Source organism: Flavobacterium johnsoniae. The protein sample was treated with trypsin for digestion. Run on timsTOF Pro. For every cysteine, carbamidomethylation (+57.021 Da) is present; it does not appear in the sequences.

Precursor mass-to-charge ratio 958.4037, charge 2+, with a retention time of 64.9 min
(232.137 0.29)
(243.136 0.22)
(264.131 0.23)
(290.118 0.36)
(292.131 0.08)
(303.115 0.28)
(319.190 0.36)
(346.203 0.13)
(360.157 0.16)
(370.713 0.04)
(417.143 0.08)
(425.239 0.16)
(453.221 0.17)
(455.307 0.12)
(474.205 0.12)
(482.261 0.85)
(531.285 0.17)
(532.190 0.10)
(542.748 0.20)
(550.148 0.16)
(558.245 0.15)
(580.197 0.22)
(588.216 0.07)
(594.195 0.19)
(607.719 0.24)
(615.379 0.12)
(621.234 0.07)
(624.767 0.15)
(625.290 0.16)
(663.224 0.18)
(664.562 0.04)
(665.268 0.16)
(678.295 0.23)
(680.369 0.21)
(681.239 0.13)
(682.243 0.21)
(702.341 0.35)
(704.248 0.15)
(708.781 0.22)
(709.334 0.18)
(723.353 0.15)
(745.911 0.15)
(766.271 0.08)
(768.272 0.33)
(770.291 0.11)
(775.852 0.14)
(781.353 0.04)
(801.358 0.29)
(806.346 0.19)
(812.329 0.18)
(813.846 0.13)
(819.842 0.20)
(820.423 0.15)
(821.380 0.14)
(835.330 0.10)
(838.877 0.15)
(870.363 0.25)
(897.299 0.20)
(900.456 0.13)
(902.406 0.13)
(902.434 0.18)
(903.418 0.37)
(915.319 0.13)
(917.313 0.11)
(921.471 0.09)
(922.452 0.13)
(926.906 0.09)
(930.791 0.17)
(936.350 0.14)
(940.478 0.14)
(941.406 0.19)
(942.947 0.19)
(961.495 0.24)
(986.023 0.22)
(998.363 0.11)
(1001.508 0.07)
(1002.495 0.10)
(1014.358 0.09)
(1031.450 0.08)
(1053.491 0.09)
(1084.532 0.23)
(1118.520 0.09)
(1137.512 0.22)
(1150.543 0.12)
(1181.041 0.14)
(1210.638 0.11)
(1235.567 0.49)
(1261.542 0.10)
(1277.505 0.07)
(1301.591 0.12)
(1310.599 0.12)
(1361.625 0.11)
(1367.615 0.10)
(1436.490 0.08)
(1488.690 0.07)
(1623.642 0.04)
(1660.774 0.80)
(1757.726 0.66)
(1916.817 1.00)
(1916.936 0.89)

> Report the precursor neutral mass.
M = (m/z − 1.00728) × 2 = 1914.793 Da.

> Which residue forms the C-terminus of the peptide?
That is lysine (K).

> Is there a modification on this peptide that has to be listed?
Affirmative: oxidation on M8.

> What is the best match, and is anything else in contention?
  SAMMEMSM(ox)VAEGYYATK, near certain, 99%

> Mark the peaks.
y4 482.261, y15 1757.726, y11 1235.567, b3 290.118, y6 702.341, b7 768.272, y15-H2O++ 870.363, y10-CH4SO 1084.532, b8-H2O 897.299, b6-H2O 663.224, y8 902.434, b6 681.239, y14++ 813.846, b8 915.319, b5-H2O 532.190, b9 1014.358, y9 1001.508

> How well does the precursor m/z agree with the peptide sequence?
Calculated m/z: 958.4009; error: +3.0 ppm.

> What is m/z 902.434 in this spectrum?
That peak, m/z 902.434, is y8: the last 8 residues (AEGYYATK), charge 1+.

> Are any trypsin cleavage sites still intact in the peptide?
None were missed.